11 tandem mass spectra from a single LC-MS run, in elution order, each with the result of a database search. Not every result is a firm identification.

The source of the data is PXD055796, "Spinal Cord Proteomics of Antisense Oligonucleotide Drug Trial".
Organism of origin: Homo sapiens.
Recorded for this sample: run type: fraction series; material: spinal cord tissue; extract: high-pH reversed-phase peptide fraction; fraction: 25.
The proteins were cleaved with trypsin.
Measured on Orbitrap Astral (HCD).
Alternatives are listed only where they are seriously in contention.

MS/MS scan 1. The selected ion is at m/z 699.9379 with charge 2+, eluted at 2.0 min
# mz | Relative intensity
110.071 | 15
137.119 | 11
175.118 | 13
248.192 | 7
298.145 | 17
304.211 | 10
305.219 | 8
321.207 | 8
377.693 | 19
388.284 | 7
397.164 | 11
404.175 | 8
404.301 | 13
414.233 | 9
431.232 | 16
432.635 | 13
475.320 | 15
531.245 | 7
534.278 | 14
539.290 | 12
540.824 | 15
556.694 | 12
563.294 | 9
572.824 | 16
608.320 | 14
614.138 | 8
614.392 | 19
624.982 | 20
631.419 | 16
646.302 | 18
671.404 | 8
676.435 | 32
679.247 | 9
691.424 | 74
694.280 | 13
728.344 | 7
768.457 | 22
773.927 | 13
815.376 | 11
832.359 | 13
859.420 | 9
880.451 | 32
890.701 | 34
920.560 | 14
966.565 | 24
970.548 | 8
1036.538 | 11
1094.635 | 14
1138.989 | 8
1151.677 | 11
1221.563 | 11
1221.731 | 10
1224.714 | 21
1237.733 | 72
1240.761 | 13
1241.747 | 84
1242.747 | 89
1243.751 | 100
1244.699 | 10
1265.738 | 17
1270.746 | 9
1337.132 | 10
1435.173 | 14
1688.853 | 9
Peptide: [+304.2071]-IGRPGYK[+304.2071]
Match confidence: 90%
Explained intensity: 11%
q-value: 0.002
Ion assignments:
671.40 y3 +GYK[+304.2071]
768.46 y4 +P
475.32 b2 +[+304.2071]-IG
631.42 b3 +R
691.42 p-NH3++

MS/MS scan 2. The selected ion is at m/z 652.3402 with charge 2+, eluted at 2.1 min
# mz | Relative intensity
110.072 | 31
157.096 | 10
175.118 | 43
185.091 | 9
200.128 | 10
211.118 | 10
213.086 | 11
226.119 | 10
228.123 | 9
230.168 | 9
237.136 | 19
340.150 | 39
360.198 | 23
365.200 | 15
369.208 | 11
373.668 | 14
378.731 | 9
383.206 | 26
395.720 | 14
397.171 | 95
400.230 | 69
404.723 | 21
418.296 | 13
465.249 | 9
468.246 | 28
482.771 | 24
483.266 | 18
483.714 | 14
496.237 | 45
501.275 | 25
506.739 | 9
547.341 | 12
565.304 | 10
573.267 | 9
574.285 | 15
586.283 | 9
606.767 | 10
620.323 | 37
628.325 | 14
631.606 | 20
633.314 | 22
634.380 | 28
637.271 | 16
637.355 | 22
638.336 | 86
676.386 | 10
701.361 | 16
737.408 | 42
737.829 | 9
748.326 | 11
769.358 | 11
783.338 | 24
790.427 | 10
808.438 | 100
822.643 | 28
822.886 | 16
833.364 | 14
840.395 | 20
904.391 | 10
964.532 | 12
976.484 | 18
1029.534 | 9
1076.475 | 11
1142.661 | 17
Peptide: no confident match

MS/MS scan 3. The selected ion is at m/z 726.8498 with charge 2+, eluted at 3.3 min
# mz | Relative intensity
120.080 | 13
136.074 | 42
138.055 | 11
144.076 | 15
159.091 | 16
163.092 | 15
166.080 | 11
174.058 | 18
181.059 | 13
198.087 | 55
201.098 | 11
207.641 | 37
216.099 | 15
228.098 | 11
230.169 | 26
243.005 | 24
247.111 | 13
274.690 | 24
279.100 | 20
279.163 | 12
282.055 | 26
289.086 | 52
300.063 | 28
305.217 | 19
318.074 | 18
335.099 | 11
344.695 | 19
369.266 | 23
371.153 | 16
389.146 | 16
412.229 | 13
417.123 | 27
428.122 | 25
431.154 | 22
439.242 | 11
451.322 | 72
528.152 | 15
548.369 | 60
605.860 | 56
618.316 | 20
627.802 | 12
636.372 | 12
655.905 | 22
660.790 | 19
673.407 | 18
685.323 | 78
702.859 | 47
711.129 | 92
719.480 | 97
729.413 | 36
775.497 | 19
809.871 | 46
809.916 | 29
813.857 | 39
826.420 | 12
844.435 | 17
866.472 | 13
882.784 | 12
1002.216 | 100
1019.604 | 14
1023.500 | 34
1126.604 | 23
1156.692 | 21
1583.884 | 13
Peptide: unassigned

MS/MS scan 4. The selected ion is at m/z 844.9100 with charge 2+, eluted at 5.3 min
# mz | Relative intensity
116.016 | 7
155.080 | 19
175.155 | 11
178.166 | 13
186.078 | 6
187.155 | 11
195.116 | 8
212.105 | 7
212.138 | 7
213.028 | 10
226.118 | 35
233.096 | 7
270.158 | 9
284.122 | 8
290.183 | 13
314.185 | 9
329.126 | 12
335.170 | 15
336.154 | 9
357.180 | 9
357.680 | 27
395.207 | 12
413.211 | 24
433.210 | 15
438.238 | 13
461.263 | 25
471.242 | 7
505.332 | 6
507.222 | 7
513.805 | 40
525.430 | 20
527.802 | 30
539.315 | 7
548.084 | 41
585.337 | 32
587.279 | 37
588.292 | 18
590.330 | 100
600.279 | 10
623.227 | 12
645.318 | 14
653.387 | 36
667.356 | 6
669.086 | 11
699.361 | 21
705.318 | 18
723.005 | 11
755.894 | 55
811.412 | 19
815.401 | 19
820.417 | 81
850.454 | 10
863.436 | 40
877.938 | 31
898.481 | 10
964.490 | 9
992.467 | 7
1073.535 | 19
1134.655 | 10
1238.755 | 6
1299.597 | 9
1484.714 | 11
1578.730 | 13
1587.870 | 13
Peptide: no reliable match

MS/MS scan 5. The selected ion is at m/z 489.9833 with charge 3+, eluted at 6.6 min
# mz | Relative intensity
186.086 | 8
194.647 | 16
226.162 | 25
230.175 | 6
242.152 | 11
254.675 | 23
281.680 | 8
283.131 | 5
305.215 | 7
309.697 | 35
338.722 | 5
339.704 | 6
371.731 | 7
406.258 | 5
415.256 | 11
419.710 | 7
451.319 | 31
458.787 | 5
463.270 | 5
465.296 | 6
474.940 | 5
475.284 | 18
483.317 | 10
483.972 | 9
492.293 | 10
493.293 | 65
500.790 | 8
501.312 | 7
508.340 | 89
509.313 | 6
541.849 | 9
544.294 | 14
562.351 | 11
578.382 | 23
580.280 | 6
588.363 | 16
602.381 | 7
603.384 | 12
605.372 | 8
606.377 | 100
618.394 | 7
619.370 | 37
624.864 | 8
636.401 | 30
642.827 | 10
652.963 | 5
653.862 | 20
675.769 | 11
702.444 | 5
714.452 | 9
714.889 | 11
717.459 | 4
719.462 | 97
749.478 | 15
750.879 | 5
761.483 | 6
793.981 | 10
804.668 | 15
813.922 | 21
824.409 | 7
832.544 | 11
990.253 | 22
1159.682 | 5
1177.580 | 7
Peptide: not identified

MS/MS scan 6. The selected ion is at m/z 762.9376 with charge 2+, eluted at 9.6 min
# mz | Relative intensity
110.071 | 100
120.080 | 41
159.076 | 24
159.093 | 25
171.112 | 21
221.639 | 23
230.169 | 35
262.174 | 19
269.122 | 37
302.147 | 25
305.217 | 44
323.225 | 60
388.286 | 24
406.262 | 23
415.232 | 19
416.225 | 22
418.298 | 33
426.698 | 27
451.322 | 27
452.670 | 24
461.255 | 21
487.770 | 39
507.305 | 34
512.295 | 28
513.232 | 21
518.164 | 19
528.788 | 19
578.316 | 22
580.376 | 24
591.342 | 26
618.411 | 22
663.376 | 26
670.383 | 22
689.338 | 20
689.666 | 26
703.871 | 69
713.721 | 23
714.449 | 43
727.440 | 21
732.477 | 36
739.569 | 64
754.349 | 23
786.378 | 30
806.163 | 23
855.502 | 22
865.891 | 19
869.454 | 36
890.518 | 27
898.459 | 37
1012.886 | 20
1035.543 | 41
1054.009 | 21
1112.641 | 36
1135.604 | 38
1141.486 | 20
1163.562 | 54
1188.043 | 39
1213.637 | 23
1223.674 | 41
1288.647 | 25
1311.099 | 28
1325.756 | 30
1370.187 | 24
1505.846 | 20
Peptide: no confident match

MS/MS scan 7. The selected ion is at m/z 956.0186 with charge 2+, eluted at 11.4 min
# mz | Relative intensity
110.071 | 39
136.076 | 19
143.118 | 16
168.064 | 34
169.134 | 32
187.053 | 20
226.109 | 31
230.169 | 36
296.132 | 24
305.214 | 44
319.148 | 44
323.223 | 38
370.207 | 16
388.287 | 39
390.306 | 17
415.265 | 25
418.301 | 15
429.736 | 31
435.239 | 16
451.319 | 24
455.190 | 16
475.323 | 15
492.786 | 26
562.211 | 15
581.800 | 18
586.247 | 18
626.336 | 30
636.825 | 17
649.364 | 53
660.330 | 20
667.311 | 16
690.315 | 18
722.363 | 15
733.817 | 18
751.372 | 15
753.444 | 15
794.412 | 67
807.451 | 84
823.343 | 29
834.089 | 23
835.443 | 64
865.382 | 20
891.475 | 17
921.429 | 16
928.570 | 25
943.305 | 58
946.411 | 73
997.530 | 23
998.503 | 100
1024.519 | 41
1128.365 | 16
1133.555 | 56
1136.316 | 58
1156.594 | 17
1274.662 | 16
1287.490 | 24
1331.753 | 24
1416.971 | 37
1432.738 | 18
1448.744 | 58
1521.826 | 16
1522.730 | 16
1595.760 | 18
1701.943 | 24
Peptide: [+304.2071]-LC[+57.0215]AWYLYGEK[+304.2071]
Match confidence: 99%
Explained intensity: 23%
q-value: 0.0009
Ion assignments:
451.32 y1 +K[+304.2071]
418.30 b1 +[+304.2071]-L
649.36 b3 +C[+57.0215]A
835.44 b4 +W
998.50 b5 +Y
1274.66 b7 +LY
390.31 a1
807.45 a4
136.08 immonium Y
305.21 cleaved tag

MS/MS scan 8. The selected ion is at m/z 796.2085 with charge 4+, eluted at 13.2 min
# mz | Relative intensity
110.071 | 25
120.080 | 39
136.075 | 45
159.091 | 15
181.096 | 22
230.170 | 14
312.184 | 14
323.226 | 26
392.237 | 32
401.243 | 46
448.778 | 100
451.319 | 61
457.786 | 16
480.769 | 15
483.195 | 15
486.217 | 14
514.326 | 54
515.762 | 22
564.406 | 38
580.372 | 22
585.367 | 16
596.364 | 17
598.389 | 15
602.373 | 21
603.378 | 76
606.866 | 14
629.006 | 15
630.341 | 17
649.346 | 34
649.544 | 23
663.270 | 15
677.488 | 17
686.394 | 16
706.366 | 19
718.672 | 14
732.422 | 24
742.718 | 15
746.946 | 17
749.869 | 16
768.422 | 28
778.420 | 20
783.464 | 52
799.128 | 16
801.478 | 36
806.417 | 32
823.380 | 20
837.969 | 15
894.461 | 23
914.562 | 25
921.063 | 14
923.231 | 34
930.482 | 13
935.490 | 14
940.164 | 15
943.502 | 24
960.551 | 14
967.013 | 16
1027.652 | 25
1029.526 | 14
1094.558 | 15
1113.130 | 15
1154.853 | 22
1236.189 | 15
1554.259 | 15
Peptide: [+304.2071]-IGQPTLLLYVDAGPETM[+15.9949]TQRLLK[+304.2071]
Match confidence: 90%
Explained intensity: 26%
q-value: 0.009
Ion assignments:
451.32 y1 +K[+304.2071]
564.41 y2 +L
677.49 y3 +L
603.38 b3 +[+304.2071]-IGQ
801.48 b5 +PT
914.56 b6 +L
1027.65 b7 +L
596.36 y7-H2O++
585.37 b3-H2O
783.46 b5-H2O
136.08 immonium Y

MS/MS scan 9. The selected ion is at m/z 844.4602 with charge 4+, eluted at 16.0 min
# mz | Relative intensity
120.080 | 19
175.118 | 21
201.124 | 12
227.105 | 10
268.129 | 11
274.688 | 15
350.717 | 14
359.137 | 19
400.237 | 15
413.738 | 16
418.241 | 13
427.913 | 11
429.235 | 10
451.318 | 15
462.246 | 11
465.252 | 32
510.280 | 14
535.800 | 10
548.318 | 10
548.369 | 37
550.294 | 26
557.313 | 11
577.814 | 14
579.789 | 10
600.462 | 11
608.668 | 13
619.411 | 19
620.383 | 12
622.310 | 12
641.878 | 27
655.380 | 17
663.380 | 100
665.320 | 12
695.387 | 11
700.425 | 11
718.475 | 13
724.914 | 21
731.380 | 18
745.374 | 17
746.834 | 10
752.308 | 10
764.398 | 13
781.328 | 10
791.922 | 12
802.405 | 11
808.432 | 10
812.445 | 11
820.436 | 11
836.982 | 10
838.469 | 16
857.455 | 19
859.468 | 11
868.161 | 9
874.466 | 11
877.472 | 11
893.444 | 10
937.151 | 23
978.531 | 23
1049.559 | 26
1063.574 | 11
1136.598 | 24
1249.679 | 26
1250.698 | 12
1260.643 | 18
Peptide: no reliable match

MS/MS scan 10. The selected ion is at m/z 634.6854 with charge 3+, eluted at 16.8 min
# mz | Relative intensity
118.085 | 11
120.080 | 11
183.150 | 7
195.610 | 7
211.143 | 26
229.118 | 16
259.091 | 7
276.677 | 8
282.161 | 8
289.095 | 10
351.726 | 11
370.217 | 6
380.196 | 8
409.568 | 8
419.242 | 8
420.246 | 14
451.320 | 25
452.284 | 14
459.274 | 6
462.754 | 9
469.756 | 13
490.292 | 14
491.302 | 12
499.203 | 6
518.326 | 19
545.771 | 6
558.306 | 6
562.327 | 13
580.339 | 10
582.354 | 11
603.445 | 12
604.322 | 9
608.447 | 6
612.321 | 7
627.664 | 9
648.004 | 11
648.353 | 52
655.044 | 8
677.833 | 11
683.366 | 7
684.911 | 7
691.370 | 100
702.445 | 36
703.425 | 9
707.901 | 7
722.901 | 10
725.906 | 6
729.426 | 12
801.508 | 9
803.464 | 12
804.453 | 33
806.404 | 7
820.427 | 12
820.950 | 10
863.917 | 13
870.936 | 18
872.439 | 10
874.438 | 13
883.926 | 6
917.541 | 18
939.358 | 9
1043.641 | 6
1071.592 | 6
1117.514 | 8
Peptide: unassigned

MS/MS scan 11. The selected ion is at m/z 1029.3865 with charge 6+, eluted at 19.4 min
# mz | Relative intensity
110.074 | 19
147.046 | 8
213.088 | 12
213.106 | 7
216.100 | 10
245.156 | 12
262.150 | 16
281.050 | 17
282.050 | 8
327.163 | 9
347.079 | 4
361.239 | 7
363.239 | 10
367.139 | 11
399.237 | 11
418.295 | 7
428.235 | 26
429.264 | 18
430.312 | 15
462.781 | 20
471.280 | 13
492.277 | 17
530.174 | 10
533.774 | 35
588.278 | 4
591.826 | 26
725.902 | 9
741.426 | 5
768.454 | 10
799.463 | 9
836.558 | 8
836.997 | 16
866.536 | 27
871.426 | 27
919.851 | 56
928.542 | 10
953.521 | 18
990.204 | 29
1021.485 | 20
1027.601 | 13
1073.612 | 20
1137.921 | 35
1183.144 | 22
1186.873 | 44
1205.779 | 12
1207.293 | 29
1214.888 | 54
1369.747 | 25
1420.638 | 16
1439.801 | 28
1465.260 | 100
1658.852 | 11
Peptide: not identified